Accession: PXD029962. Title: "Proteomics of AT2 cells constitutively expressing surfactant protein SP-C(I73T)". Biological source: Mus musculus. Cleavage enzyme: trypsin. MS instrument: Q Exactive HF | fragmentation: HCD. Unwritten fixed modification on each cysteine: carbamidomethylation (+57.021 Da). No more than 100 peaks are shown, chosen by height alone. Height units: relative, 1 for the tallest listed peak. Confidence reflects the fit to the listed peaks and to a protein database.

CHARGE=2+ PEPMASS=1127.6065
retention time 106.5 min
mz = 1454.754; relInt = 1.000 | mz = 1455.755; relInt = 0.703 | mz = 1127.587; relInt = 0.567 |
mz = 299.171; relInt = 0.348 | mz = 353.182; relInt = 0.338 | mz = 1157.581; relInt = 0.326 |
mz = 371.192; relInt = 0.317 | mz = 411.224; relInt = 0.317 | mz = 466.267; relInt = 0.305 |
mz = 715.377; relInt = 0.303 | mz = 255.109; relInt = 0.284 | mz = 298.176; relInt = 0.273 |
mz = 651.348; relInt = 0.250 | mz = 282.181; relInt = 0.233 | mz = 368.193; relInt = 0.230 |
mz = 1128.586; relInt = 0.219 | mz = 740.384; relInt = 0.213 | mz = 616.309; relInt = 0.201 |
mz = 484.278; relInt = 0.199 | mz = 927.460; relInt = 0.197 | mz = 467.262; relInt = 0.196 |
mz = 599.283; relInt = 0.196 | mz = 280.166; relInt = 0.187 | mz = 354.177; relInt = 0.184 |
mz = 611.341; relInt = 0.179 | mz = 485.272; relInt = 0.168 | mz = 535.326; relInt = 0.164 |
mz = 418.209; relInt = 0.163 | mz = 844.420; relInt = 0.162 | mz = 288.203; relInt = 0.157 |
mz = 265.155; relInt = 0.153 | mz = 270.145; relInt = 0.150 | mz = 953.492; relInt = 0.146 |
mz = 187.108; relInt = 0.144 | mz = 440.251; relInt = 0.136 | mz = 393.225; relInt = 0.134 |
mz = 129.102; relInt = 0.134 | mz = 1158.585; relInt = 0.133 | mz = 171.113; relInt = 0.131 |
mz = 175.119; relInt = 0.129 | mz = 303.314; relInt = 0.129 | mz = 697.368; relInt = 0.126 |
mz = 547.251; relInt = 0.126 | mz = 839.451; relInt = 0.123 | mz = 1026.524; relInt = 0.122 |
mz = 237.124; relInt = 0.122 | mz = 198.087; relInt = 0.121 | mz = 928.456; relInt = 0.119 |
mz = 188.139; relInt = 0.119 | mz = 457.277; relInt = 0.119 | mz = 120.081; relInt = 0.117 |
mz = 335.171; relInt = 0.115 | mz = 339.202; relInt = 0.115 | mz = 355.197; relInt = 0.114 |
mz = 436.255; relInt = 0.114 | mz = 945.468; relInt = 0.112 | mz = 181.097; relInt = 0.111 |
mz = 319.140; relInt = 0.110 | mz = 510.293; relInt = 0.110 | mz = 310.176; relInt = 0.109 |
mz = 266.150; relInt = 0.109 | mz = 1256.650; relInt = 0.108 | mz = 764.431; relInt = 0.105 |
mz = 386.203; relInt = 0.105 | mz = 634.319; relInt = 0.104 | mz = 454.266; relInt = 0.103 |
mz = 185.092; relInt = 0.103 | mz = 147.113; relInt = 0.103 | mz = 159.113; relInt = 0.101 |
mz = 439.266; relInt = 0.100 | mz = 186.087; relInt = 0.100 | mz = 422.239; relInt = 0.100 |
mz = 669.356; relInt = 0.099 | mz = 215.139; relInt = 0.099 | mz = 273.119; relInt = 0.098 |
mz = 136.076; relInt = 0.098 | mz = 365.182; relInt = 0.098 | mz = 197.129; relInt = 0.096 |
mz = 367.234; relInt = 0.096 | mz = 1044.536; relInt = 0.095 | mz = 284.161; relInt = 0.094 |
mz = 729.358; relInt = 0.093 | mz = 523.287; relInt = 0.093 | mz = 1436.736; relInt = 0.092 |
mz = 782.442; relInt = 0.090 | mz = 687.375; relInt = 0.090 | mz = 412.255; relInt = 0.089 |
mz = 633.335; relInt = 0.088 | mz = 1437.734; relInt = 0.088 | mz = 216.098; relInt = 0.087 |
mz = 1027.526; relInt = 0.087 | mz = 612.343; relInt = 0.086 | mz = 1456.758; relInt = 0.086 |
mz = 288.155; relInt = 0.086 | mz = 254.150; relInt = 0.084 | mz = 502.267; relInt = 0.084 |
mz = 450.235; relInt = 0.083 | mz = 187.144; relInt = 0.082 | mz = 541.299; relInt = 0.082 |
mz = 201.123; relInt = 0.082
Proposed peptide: LGQSVTTIPTVGFNVETVTYK
Estimated confidence: very high, 99%
Modified residues: none | Molecular formula: C102H164N24O33 | Calculated mass: 2253.1893 Da | Error: +4.1 ppm | Bond coverage: 15 of 20 | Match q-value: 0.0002 | Species: Mus musculus | Order taken from the database: L1-G2, T6-I8, P9-T10, G12-F13
Annotation:
| m/z | ion |
|---|---|
| 1454.754 | y(13) |
| 1455.755 | y(13) 13C |
| 299.171 | b(3) |
| 1157.581 | y(10) |
| 411.224 | y(3) |
| 255.109 | GQS-18 internal |
| 298.176 | PTV internal |
| 368.193 | b(4)-18 |
| 740.384 | y(6) |
| 616.309 | PTVGFN internal |
| 467.262 | b(5)-18 |
| 280.166 | PTV-18 internal |
| 611.341 | y(5) |
| 485.272 | b(5) |
| 418.209 | VGFN internal |
| 270.145 | SVT-18 internal |
| 953.492 | y(8) |
| 129.102 | y(1)-18 |
| 1158.585 | y(10) 13C |
| 171.113 | b(2) |
| 839.451 | y(7) |
| 457.277 | a(5) |
| 120.081 | immonium F |
| 355.197 | PTVG internal |
| 319.140 | GFN internal |
| 510.293 | y(4) |
| 310.176 | y(2) |
| 1256.650 | y(11) |
| 386.203 | b(4) |
| 147.113 | y(1) |
| 669.356 | b(7)-18 |
| 273.119 | GQS internal |
| 136.076 | immonium Y |
| 1436.736 | y(13)-18 |
| 782.442 | b(8)-18 |
| 1437.734 | y(13)-18 13C |
| 612.343 | y(5) 13C |
| 1456.758 | y(13) 13C2 |
| 288.155 | SVT internal |
| 502.267 | PTVGF internal |